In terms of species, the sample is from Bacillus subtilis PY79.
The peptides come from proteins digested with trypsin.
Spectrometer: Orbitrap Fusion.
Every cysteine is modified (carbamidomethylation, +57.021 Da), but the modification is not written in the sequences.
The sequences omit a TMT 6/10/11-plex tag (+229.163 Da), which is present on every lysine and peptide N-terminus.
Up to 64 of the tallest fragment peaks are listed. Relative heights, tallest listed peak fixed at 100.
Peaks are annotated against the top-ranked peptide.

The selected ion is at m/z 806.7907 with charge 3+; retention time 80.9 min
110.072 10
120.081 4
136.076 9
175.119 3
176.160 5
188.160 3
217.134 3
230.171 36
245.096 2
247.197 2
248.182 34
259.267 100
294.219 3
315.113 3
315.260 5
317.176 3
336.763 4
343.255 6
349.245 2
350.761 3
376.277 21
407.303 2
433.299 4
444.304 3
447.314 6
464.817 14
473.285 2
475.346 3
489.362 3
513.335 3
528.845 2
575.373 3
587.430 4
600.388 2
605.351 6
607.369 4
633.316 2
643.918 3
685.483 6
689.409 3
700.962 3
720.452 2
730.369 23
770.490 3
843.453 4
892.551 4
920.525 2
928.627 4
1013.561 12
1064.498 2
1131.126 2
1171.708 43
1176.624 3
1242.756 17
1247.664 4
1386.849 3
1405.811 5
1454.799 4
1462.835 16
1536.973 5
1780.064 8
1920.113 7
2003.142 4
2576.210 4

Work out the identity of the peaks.
175.119: y1 +R
473.285: y5
633.316: y6 +C
730.369: y7 +P
843.453: y8 +I
1013.561: y10 +GL
1176.624: y11 +Y
1247.664: y12 +A
587.430: b1 +K
294.219: b1^2+
350.761: b2^2+ +I
407.303: b3^2+ +I
928.627: b4 +D
464.817: b4^2+
528.845: b6^2+ +AG
1171.708: b7 +D
1242.756: b8 +A
1405.811: b9 +Y
1462.835: b10 +G
315.113: int PCG
136.076: Imm-Y
230.171: cleaved tag

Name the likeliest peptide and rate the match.
KIIDAGDAYGLIPCGLGAR (0.99)

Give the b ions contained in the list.
b1, b2, b3, b4, b6, b7, b8, b9 and b10.

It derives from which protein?
Aminomethyltransferase (gcvT, P54378), residues 210 to 228.